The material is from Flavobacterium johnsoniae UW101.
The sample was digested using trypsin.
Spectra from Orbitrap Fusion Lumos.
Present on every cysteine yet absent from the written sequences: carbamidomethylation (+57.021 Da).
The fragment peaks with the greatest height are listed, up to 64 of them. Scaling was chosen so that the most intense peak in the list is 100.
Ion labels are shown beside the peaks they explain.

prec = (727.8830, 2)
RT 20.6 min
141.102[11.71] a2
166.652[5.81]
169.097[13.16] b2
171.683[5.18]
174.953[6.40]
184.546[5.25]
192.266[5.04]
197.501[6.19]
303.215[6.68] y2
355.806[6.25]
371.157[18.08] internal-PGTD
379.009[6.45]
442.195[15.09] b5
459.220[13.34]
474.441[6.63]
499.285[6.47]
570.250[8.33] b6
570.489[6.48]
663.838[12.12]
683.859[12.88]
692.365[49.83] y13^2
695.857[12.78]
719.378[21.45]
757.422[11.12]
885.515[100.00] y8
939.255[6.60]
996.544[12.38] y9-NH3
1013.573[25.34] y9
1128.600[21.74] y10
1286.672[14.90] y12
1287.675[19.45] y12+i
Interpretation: APGTDQPTAEAIRK
Confidence: 90%
Also possible: none found
Modified residues: none; Chemical formula: C61H103N19O22; Calculated mass: 1453.7525 Da; Explained intensity: 67%; Bonds covered: 6 of 13; Organism: Flavobacterium johnsoniae